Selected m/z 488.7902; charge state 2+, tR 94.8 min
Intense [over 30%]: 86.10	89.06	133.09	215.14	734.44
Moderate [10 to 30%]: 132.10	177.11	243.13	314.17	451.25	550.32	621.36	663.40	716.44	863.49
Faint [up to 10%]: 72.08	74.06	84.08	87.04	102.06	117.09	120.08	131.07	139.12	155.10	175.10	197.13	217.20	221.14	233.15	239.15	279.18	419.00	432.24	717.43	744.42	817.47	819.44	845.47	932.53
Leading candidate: LEALLGFTL 95%
PTMs: none
Elemental formula: C47H77N9O13
Error: +1.8 ppm
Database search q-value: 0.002
Neutral mass: 975.566 Da
Order not fixed by the main ion series: L5-F7
Explained peaks: 74.06 [imm T], 86.10 [imm L/I], 102.06 [imm E], 120.08 [imm F], 132.10 [y1], 215.14 [a2], 233.15 [y2], 243.13 [b2], 314.17 [b3], 550.32 [y5], 663.40 [y6], 716.44 [y7-H2O], 734.44 [y7], 744.42 [b7], 817.47 [a8], 845.47 [b8], 863.49 [y8]

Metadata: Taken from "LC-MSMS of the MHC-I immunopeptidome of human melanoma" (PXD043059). The sample under study is from Homo sapiens. Sample details: extract: MHC class I immunoprecipitated peptides. Which protease was used? None; the peptides were measured undigested. The measurements were made on orbitrap.